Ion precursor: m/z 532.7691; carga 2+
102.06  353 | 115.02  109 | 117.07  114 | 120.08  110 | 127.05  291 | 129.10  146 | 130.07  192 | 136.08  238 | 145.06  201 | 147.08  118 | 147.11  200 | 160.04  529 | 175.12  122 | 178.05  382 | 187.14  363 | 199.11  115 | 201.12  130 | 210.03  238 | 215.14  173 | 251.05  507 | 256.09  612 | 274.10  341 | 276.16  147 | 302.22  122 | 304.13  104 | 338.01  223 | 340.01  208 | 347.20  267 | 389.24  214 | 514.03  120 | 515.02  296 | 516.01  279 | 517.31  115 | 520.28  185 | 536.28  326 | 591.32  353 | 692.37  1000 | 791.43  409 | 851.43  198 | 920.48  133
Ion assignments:
y1+ +K	147.11
y2+ +E	276.16
y3+ +L	389.24
y4+ +M	520.28
y5+ +A	591.32
y6+ +T	692.37
y7+ +V	791.43
y8+ +E	920.48
b2+ +GS	145.06
b3+ +E	274.10
y1-H2O+	129.10
b2-H2O+	127.05
b3-H2O+	256.09
a2+	117.07
int(VT)	201.12
int(TAM)	304.13
Imm-E	102.06
Sequences that fit:
#1 GSEVTAMLEK [99%]
PTMs: none | Bond coverage: 8 of 9 | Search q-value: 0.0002 | Protein match: Tyrosine-protein kinase SYK (SYK, P43405) | Species: Homo sapiens | Stretches of unproven order: G1-S2

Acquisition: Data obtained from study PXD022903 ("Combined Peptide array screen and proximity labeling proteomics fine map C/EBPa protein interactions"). The sample material stems from Homo sapiens. The study maps protein interactions of the transcription factor C/EBPα in myeloid cells, combining peptide array pulldowns (PRISMA) with BioID proximity labeling. In BioID, NB4 cells expressing doxycycline-inducible C/EBPα fused to the BirA* biotin ligase (isoforms p42, p30, and an arginine-to-leucine mutant of p30) are compared with cells expressing the ligase only or with non-induced cells. Conditions of this sample: strain: NB4; material: cells; genotype: BirA* ligase only (control); extract: neutravidin pulldown of biotinylated proteins; method: BioID, label-free DDA, Q Exactive HF-X. Proteins were proteolysed with trypsin. The peptide ions were fragmented by HCD.